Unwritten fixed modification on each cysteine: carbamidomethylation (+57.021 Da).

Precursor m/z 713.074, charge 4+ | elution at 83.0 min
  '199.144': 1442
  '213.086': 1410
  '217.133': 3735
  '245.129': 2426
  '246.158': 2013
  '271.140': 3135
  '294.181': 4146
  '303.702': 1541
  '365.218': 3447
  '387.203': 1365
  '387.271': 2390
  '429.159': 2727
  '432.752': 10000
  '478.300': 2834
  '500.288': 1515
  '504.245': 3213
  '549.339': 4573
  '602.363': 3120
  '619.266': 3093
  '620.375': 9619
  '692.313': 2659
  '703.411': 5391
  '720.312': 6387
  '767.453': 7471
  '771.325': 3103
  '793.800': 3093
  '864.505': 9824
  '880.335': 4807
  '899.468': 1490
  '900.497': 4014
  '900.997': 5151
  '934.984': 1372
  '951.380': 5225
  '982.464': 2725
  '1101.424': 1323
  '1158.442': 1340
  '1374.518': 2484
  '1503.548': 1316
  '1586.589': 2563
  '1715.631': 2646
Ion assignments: 294.181 y2, 365.218 y3, 478.300 y4, 549.339 y5, 620.375 y6, 864.505 y8, 432.752 y8 2+, 271.140 b3, 387.203 PFAA internal, 429.159 PDTD internal, 500.288 PFAAL internal
Interpretation: GVNPDTDEEEERPASDDEPFAALAFK - 90%
Formula: C122H181N31O48; Theoretical neutral mass: 2848.2675 Da; Share of listed intensity explained: 37%; Bonds covered: 7 of 25; From protein: Elongation factor G (fusA, Q8DVV4); Position in protein: 289-314; Taxon: Streptococcus mutans; Order not shown by the fragments: G1-N3, P4-E18, P19-F20, F25-K26

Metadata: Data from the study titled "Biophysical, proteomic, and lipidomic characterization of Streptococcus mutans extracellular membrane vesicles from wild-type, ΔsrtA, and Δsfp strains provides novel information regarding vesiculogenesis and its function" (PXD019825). Sample species: Streptococcus mutans serotype C. Experimental condition: material: cytoplasmic membrane; medium: Terleckyj defined medium; genotype: srtA deletion. The protease here was trypsin. The experiment used Q Exactive HF as its mass spectrometer.